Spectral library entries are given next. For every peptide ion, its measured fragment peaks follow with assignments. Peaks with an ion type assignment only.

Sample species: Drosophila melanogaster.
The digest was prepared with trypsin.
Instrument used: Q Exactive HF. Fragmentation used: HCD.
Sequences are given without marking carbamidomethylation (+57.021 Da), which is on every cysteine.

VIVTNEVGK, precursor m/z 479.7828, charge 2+
185.165(100) [a2]
86.097(78) [imm L/I]
72.082(50) [imm V]
746.405(39) [y7]
213.160(34) [b2]
647.337(22) [y6]
444.209(20) [int VTNE]
147.113(15) [y1]
129.103(14) [y1-18]
303.203(11) [y3]
204.134(10) [y2]
84.082(9) [imm K-17]
345.141(8) [int TNE]
546.288(8) [y5]
130.087(8) [y1-17]
244.093(8) [int NE]
343.161(4) [int NEV]
216.098(4) [int TN]
315.166(4) [y6-18^2+]
432.247(3) [y4]
728.391(3) [y7-18]
201.124(3) [int VT]
186.124(2) [y2-18]
84.045(1) [imm E-18]
74.061(1) [imm T]
859.485(1) [y8]
102.056(1) [imm E]
173.128(1) [int VT-28]
183.113(1) [int VT-18]
226.081(1) [int NE-18]
Match confidence: high, 99%

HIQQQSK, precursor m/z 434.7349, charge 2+
110.072(100) [imm H]
223.155(80) [a2]
129.103(42) [y1-18]
251.150(35) [b2]
147.113(34) [y1]
84.081(26) [imm K-17]
234.145(21) [y2]
130.087(10) [y1-17]
84.045(9) [imm Q-17]
361.198(9) [b3-18]
618.315(9) [y5]
601.298(7) [y5-17]
86.097(6) [imm L/I]
507.275(6) [b4]
101.071(4) [imm Q]
Match confidence: fairly high, 95%

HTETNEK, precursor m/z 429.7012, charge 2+
110.072(100) [imm H]
129.103(22) [y1-18]
420.696(22) [parent-18^2+]
84.081(18) [imm K-17]
147.113(17) [y1]
130.087(13) [y1-17]
239.114(11) [b2]
258.145(10) [y2-18]
102.055(7) [imm E]
491.246(4) [y4]
84.045(3) [imm E-18]
721.335(2) [y6]
451.196(2) [b4-18]
231.098(2) [int TE]
276.155(2) [y2]
87.056(2) [imm N]
345.141(2) [int ETN]
211.120(2) [a2]
101.108(2) [imm K]
469.206(2) [b4]
565.235(2) [b5-18]
244.093(1) [int NE]
373.172(1) [y3-17]
216.097(1) [int TN]
Match confidence: high, 99%